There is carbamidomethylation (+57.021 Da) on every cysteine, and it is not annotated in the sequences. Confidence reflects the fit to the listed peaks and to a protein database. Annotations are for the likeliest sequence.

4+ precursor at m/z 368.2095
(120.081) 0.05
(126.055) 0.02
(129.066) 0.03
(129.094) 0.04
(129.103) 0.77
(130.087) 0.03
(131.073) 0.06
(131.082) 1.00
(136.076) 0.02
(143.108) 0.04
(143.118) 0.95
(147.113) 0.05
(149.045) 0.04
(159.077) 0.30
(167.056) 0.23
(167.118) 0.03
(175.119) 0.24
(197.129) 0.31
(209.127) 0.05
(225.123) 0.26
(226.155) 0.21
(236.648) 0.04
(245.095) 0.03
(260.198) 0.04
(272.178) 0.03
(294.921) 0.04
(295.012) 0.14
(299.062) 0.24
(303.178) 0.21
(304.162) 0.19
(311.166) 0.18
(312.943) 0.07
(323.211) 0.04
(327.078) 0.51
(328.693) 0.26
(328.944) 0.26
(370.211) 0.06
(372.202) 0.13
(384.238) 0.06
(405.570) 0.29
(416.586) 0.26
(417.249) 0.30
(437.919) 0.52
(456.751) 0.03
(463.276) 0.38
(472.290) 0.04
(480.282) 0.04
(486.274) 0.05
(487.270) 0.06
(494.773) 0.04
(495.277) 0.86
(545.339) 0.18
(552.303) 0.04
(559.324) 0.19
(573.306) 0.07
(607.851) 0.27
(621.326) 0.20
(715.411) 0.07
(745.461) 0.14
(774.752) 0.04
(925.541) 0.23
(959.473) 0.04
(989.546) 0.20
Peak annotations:
m/z 131.08: a2
m/z 495.28: y8 2+
m/z 437.92: y11 3+
m/z 463.28: y8-CH4SO 2+
m/z 159.08: b2
m/z 417.25: y3
m/z 405.57: y10 3+
m/z 607.85: y10 2+
m/z 328.94: y11 4+ 13C
m/z 328.69: y11 4+
m/z 175.12: y1
m/z 226.16: internal-PK
m/z 989.55: y8
m/z 304.16: y2
m/z 559.32: y9 2+
m/z 545.34: y4
m/z 745.46: y6
m/z 573.31: internal-PM[Oxidation]SLK
m/z 209.13: y3 2+
m/z 486.27: y8-H2O 2+
m/z 323.21: internal-PPK
m/z 245.10: internal-PM[Oxidation]
Peptide: SAPPKPM[Oxidation]SLKIER [high, 99%]
Modifications: oxidation on M7 | Precursor error: +1.2 ppm | Protein: T-complex protein 10A homolog 1 (TCP10L, Q8TDR4) | Location: 162-174 | Protein's organism: Homo sapiens | Residues the ladder does not order: S1-A2, P6-M7, S8-L9

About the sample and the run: The biological material was derived from Homo sapiens. Fragmentation method: HCD.